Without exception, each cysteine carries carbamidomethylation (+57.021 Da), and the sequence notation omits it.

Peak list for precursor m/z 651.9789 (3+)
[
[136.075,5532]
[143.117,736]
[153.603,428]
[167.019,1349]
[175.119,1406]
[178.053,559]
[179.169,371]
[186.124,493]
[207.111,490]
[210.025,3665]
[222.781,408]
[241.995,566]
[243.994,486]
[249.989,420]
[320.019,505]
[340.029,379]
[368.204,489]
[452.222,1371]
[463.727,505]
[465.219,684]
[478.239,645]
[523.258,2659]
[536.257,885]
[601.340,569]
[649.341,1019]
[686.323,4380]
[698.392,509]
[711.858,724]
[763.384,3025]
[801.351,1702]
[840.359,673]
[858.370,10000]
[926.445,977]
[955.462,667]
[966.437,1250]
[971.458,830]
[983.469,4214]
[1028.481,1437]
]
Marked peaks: 136.075 -> immonium Y | 175.119 -> y1+ | 186.124 -> a2+ | 452.222 -> y3+ | 463.727 -> b8++ | 465.219 -> b4+ | 523.258 -> y4+ | 536.257 -> b5+ | 649.341 -> b6+ | 686.323 -> y5+ | 763.384 -> b7+ | 801.351 -> y6+ | 840.359 -> y7-H2O+ | 858.370 -> y7+ | 926.445 -> b8+ | 966.437 -> b9-NH3+ | 971.458 -> y8+ | 983.469 -> b9+ | 1028.481 -> y9+
Candidate peptides: {"NVNHALNYGIGDYAYNR": 0.50, "NVNHAINYGIGDYAYNR": 0.50}
Measured neutral mass: 1952.915 Da

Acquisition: The study's record names Leishmania tarentolae and Trypanosoma cruzi cruzi. Digest: trypsin. Data acquired on Q Exactive.